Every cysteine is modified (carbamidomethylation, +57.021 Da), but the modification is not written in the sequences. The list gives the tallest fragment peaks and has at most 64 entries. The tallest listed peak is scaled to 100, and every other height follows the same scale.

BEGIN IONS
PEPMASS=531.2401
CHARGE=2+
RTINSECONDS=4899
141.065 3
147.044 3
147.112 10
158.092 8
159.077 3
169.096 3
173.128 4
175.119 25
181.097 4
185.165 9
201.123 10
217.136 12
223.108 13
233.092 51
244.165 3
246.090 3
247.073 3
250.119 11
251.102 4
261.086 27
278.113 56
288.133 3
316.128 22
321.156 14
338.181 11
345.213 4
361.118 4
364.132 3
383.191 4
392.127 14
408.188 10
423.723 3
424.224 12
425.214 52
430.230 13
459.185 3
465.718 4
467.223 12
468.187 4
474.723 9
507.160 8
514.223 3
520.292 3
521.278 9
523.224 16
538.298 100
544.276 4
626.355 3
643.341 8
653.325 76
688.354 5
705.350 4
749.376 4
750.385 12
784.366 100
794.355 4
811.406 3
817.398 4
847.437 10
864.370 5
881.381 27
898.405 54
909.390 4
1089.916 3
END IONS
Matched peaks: y1-NH3 (158.09), internal LS-CO (173.13), y1 (175.12), internal LS (201.12), internal SY-CO (223.11), internal SY-H2O (233.09), internal NM (246.09), internal MD (247.07), a2 (250.12), internal SY (251.10), b2-NH3 (261.09), b2 (278.11), y2-NH3 (321.16), y2 (338.18), internal NMD (361.12), b3-NH3 (392.13), y3-NH3 (408.19), y3 (425.21), y4-H2O (520.29), y4 (538.30), y5 (653.33), y6 (784.37), y7-NH3 (881.38), y7 (898.41)
Top hit: YNMDLSYR (prob. 99%)
Modifications: none; Calculated monoisotopic mass: 1060.4648 Da; Precursor error: +0.8 ppm; Intensity explained: 73%; Bond coverage: 7 of 7; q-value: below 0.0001

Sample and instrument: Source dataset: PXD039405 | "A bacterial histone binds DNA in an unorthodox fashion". Sample details: organism: Bdellovibrio bacteriovorus; material: cells; extract: whole cell extract; method: Q Exactive, HCD, 120 min gradient. Peptides were produced with trypsin as the protease. Fragmented by HCD.